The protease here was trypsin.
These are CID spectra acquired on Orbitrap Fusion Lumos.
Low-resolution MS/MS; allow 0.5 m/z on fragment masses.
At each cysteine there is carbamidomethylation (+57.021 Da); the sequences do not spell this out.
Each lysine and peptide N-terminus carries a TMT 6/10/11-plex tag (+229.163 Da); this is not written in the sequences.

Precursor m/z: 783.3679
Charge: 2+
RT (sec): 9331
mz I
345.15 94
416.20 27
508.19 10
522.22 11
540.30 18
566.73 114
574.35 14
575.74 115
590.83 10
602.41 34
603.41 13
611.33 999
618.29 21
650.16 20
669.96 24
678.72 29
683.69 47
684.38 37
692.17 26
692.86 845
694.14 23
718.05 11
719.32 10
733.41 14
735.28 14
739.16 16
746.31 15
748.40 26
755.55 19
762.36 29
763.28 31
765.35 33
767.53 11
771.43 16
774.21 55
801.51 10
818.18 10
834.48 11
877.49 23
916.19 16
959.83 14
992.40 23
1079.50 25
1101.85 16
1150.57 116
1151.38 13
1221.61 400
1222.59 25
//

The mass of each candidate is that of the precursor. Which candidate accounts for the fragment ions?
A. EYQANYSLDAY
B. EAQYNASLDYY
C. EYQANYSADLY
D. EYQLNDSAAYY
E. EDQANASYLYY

Option D. b and y ions with a match: 3 for A, 2 for B, 3 for C, 12 for D and 3 for E.

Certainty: confident
Labelled peaks: 345.15 [y2] | 416.20 [y3] | 877.49 [b5] | 992.40 [b6] | 1079.50 [b7] | 1150.57 [b8] | 1151.38 [b8 iso1] | 1221.61 [b9] | 1222.59 [b9 iso1]